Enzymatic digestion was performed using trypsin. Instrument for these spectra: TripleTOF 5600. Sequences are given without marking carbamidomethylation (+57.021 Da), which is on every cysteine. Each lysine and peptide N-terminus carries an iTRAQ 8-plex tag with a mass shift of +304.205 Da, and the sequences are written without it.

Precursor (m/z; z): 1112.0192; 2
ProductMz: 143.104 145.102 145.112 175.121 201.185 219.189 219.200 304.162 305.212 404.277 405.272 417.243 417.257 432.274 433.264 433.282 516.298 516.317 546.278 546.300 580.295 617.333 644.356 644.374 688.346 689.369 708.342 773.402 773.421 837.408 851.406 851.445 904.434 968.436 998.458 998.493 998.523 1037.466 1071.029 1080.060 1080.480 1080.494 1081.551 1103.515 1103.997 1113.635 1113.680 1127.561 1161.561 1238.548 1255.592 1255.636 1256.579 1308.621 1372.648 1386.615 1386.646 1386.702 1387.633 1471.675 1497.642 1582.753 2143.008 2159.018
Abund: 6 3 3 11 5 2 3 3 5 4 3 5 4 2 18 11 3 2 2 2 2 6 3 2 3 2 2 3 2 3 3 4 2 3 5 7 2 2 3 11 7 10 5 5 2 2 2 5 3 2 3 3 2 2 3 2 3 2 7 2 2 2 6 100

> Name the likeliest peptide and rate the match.
* QM(ox)QEMQEFYAAELER 0.98

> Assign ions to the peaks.
* 175.121 = y1
* 304.162 = y2
* 305.212 = cleaved tag
* 405.272 = a1
* 417.243 = y3
* 433.264 = b1
* 546.278 = y4
* 580.295 = b2
* 617.333 = y5
* 837.408 = b4
* 968.436 = b5
* 998.493 = y8
* 1103.515 = precursor-NH3^2
* 1238.548 = y10-NH3
* 1255.592 = y10
* 1308.621 = b8-CH4SO
* 1386.646 = y11
* 1471.675 = b9-CH4SO
* 1497.642 = y12-H2O

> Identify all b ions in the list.
b1, b2, b4 and b5.

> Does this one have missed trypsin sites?
It has none.

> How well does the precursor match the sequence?
Expected m/z 1112.0218; deviation -2.3 ppm.

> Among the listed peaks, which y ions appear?
y1, y2, y3, y4, y5, y8, y10 and y11.